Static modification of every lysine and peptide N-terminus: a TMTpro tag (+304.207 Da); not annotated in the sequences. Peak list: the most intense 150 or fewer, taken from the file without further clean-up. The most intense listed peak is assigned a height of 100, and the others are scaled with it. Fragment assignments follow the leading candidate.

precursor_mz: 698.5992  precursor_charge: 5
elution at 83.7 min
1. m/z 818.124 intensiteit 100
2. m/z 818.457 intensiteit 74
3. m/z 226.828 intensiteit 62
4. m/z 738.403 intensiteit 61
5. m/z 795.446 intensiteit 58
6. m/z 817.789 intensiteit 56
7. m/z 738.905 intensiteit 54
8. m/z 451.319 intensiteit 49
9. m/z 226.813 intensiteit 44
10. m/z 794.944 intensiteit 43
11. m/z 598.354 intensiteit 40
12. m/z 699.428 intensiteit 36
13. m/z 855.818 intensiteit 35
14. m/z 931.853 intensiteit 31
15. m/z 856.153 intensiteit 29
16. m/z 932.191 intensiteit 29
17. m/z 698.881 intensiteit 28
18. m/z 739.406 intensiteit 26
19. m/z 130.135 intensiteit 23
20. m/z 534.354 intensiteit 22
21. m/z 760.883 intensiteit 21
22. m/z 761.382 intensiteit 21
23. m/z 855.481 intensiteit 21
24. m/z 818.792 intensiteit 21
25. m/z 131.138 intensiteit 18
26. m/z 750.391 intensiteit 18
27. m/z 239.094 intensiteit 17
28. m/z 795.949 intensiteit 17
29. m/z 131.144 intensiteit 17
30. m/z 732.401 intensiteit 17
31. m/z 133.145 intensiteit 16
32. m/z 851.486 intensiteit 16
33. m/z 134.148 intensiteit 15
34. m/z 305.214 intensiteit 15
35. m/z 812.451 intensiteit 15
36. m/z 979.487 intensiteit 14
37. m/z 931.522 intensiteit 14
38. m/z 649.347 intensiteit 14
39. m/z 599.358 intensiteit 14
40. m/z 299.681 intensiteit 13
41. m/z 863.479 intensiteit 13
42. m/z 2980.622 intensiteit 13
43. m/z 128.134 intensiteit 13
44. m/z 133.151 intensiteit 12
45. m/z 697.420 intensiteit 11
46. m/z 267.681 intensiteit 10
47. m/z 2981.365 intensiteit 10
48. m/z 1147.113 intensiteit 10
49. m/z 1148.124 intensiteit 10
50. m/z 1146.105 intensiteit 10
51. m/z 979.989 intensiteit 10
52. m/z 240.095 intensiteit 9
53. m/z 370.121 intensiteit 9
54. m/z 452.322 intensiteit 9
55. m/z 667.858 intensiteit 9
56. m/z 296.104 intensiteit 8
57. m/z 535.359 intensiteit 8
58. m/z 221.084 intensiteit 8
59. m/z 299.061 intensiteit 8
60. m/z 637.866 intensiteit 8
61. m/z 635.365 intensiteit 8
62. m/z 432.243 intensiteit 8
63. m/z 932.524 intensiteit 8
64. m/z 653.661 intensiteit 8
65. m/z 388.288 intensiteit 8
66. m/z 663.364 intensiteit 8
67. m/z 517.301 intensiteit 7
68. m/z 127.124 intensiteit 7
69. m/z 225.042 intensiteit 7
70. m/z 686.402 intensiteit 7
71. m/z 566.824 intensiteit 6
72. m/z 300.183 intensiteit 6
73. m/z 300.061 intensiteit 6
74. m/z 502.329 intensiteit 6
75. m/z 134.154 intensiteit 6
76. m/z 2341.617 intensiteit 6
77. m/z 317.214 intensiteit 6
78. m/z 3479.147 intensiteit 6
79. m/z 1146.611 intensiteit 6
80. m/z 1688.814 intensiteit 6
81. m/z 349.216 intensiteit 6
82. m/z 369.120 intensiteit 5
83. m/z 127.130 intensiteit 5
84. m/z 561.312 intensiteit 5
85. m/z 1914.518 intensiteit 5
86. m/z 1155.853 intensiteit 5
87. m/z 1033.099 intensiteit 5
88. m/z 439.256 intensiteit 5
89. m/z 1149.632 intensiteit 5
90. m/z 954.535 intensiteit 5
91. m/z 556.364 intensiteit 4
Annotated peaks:
451.32 y1 +K
598.35 y2 +M[+15.9949]
299.68 y2(2+)
349.22 y3(2+) +V
812.45 y4 +D
637.87 b8(2+)
738.40 b11(2+) +GSG
794.94 b12(2+) +I
851.49 b13(2+) +L
817.79 b17(3+)
855.48 b18(3+) +I
931.52 b20(3+) +ID
534.35 y2-64
267.68 y2-64(2+)
317.21 y3-64(2+)
635.37 int. SKD
663.36 int. KDD
750.39 int. SKDD
305.21 cleaved tag
127.12 reporter
127.13 reporter
128.13 reporter
130.14 reporter
131.14 reporter
131.14 reporter
133.15 reporter
133.15 reporter
134.15 reporter
134.15 reporter
300.18 y2(2+) 13C
452.32 y1 13C
535.36 y2-64 13C
599.36 y2 13C
738.91 b11(2+) 13C
739.41 b11(2+) 13C2
795.45 b12(2+) 13C
795.95 b12(2+) 13C2
818.12 b17(3+) 13C
818.46 b17(3+) 13C2
818.79 b17(3+) 13C3
855.82 b18(3+) 13C
856.15 b18(3+) 13C2
931.85 b20(3+) 13C
932.19 b20(3+) 13C2
932.52 b20(3+) 13C3
Leading candidate: SLLREEIEGSGILSKDDIIDVM[+15.9949]K (good, 90%)
PTMs: oxidation on M22 | Formula: C134[13C]21H265N31[15N]6O49S | Calculated mass: 3487.9629 Da | Matched intensity: 67% | Cleavages seen: 10 of 22 | Observed mass: 3487.960 Da | Order not fixed by the main ion series: S1-E8, G9-G11, S14-D17

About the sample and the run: Digestion was done with trypsin. Which instrument? Orbitrap Fusion Lumos.